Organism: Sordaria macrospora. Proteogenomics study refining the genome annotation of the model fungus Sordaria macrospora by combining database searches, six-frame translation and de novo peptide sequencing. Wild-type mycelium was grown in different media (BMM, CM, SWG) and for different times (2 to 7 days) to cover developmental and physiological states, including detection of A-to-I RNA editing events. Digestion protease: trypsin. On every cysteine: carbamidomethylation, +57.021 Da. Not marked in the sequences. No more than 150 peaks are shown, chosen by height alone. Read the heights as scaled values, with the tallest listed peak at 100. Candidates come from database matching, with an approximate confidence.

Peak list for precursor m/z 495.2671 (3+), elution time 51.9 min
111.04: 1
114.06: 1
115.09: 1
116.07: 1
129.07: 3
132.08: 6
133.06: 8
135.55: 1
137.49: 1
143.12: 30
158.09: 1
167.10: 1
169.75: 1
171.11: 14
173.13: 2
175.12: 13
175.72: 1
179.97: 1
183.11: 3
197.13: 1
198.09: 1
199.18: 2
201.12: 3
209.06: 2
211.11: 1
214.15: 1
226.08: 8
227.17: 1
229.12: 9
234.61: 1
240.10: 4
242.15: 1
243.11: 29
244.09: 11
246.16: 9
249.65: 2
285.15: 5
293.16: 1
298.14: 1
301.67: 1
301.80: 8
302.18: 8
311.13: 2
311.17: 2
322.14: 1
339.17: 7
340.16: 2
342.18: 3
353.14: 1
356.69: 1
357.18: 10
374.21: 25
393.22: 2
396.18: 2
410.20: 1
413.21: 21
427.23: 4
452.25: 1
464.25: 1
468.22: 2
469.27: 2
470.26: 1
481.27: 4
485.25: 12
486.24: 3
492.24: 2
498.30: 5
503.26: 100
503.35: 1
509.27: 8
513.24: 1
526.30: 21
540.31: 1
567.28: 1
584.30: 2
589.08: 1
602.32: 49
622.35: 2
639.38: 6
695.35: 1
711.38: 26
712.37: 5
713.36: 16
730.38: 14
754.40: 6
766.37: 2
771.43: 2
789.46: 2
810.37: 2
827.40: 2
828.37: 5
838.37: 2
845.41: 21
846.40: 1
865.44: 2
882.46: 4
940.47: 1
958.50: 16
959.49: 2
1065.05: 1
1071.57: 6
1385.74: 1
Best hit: AVNQILDQVEQAR
Confidence in the match: 99%
Modifications: none | Molecular formula: C62H106N20O22 | Error: +0.3 ppm | Backbone bonds with an ion: 11 of 12 | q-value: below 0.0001 | Observed mass: 1482.779 Da | Residues the ladder does not order: A1-V2
Annotation:
mz,ion
503.26,y4
602.32,y5
143.12,a2
243.11,int. NQ
374.21,y3
526.30,b5
845.41,y7
413.21,b4
713.36,y6-NH3
958.50,y8
730.38,y6
171.11,b2
175.12,y1
485.25,y4-H2O
244.09,int. DQ
357.18,y6-NH3^2
246.16,y2
229.12,int. LD
509.27,b5-NH3
1071.57,y9
639.38,b6
754.40,b7
712.37,y6-H2O
498.30,a5
285.15,b3
201.12,int. LD-CO
486.24,y4-NH3
342.18,int. VNQ
396.18,b4-NH3
622.35,b6-NH3
865.44,b8-NH3
827.40,y7-H2O
469.27,int. NQIL
199.18,int. IL-CO
158.09,y1-NH3
214.15,int. QI-CO
301.67,y5^2
356.69,y6-H2O^2
227.17,int. IL
470.26,int. QILD
242.15,int. QI